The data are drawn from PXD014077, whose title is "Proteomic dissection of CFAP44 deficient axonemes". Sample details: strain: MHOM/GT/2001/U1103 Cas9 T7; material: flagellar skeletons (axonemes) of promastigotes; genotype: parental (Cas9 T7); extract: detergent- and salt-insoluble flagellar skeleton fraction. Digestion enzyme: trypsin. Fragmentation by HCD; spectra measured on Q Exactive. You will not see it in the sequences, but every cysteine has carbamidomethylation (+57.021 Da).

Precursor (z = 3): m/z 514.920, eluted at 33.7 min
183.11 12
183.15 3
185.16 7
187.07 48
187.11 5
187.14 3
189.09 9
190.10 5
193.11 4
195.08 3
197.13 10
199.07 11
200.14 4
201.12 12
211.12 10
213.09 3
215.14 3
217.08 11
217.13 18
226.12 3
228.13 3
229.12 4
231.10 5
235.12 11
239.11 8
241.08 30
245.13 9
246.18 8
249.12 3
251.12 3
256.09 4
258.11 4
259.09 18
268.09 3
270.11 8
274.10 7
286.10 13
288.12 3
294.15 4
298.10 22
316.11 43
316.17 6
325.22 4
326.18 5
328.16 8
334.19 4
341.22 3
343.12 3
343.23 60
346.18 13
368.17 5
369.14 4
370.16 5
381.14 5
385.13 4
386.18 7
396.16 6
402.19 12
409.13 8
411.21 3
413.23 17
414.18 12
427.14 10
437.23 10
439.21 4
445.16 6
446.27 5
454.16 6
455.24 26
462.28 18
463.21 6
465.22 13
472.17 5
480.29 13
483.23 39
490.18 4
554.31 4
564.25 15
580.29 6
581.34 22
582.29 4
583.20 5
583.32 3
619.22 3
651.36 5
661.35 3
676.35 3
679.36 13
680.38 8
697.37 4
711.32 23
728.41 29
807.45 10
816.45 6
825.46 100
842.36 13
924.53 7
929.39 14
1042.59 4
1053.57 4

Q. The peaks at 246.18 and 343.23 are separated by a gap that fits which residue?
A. For a gap of 97.05, the match is proline (P), with residue mass 97.05.

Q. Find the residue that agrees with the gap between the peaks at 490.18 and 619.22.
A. The gap is 129.04, which matches glutamate (E), residue mass 129.04.

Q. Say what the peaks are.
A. 246.18: y2 +VK | 343.23: y3 +P | 480.29: y4 +H | 581.34: y5 +T | 728.41: y6 +F | 825.46: y7 +P | 413.23: y7++ | 924.53: y8 +V | 1053.57: y9 +E | 490.18: b5 | 619.22: b6 +E | 325.22: y3-H2O | 462.28: y4-H2O | 807.45: y7-H2O | 286.10: b3-H2O | 343.12: b4-H2O | 472.17: b5-H2O | 256.09: internal SEG-H2O | 274.10: internal SEG | 298.10: internal EGE-H2O | 316.11: internal EGE | 328.16: internal PFT-H2O | 334.19: internal HPV | 346.18: internal PFT | 368.17: internal FTH-H2O | 386.18: internal FTH | 445.16: internal EGEE | 483.23: internal PFTH | 580.29: internal PFTHP | 679.36: internal PFTHPV

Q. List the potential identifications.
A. SSEGEEVPFTHPVK 0.98